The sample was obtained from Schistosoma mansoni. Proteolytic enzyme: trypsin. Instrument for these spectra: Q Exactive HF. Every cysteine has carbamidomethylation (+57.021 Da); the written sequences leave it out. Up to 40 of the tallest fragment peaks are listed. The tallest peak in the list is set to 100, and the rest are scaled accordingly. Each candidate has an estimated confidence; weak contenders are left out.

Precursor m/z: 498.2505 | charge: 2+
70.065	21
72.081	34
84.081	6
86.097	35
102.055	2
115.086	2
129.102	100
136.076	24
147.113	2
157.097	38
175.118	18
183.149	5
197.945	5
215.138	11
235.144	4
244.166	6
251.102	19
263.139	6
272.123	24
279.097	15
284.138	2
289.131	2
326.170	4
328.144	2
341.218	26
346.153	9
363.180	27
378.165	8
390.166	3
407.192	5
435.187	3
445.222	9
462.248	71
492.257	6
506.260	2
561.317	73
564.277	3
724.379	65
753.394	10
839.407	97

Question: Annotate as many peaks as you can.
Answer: y1 +R at 175.118, y3 +GM at 363.180, y4 +V at 462.248, y5 +V at 561.317, y6 +Y at 724.379, y7 +D at 839.407, b2 +GV at 157.097, b3 +D at 272.123, b4 +Y at 435.187, y2-NH3 at 289.131, y3-NH3 at 346.153, y4-NH3 at 445.222, a2 at 129.102, a4 at 407.192, YV-CO internal at 235.144, DY-CO internal at 251.102, YV internal at 263.139, DY internal at 279.097, VDY internal at 378.165, Imm-V at 72.081, Imm-Y at 136.076

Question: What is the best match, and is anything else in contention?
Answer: GVDYVVGMR (99%)

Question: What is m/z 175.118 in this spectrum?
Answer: That's y1 at m/z 175.118, in other words the last residue (R), charge 1+.

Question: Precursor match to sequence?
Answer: theoretical_mz=498.2526; error=-4.2 ppm.

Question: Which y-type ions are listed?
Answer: y1, y3, y4, y5, y6 and y7.

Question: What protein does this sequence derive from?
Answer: TGc domain-containing protein (A0A5K4F232), residues 258 to 266.